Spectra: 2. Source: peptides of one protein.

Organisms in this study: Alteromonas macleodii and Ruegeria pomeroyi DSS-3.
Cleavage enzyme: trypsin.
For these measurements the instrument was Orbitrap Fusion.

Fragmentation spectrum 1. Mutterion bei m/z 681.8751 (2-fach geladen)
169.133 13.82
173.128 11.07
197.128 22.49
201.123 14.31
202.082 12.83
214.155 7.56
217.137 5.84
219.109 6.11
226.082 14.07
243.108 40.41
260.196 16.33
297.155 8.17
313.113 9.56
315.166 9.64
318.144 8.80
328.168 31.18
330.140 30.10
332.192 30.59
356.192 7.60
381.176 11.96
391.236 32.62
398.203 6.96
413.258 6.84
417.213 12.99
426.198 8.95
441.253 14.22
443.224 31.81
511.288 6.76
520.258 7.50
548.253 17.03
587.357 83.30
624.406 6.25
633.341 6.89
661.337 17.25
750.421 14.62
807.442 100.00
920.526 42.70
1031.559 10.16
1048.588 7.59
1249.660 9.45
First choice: ISNQIGYPVMIK [confident]
Peak annotations: 169.133 (internal PV-CO), 173.128 (a2), 197.128 (internal PV), 201.123 (b2), 202.082 (internal SN), 243.108 (internal NQ), 260.196 (y2), 297.155 (b3-H2O), 315.166 (b3), 318.144 (internal GYP), 328.168 (internal PVM), 330.140 (internal SNQ), 356.192 (internal NQI), 391.236 (y3), 417.213 (internal GYPV), 426.198 (b4-NH3), 441.253 (internal PVMI), 443.224 (b4), 587.357 (y5), 750.421 (y6), 807.442 (y7), 920.526 (y8), 1031.559 (y9-NH3), 1048.588 (y9), 1249.660 (y11)

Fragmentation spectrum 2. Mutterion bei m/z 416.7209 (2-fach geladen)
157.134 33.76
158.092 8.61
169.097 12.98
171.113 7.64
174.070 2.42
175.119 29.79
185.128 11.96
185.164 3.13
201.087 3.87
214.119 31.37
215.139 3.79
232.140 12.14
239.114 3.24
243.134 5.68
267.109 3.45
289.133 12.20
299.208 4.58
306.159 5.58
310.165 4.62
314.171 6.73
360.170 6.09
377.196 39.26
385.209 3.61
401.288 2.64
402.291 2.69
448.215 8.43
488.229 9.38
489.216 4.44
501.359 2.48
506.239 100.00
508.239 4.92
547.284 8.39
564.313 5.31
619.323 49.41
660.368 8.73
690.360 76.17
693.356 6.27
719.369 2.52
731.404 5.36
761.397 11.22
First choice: AAAIEAMR [confident]
Peak annotations: 157.134 (internal AI-CO), 158.092 (y1-NH3), 175.119 (y1), 185.128 (internal AI), 201.087 (internal EA), 214.119 (b3), 215.139 (internal IE-CO), 243.134 (internal IE), 289.133 (y2-NH3), 306.159 (y2), 310.165 (y5^2), 314.171 (internal AIE), 360.170 (y3-NH3), 377.196 (y3), 385.209 (internal AAIE), 488.229 (y4-H2O), 489.216 (y4-NH3), 506.239 (y4), 619.323 (y5), 690.360 (y6), 761.397 (y7)

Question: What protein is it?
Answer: Propionyl-CoA carboxylase alpha chain (pccA, Q5LUF3, Ruegeria pomeroyi).

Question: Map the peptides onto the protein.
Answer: ISNQIGYPVMIK (147-158), AAAIEAMR (417-424).

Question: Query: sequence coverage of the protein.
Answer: The sequence coverage is 20 of 681 residues, equal to 3%.